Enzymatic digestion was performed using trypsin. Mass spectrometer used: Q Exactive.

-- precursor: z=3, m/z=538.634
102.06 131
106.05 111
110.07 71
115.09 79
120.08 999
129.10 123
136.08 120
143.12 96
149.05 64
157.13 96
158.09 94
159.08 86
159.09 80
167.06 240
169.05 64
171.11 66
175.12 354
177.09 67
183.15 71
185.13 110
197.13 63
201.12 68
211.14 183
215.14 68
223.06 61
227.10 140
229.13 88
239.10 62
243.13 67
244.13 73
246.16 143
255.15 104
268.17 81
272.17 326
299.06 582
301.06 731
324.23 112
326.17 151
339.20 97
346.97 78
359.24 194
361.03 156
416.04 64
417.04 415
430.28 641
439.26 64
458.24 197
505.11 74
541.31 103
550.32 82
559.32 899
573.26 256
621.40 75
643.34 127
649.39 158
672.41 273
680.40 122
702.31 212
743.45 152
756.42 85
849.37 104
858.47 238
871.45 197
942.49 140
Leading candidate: DKLTQGLDALEALAR [0.99]
Share of listed intensity explained: 36%; Cleavages seen: 10 of 14; Precursor neutral mass: 1612.880 Da; Order not fixed by the main ion series: D1-K2, L3-G6
Fragment ions: 102.06 is E immonium; 158.09 is y1-NH3; 175.12 is y1; 227.10 is b2-NH3; 229.13 is y2-NH3; 244.13 is b2; 246.16 is y2; 339.20 is b3-H2O; 359.24 is y3; 430.28 is y4; 541.31 is y5-H2O; 559.32 is y5; 643.34 is b6; 672.41 is y6; 743.45 is y7; 756.42 is b7; 858.47 is y8; 871.45 is b8; 942.49 is b9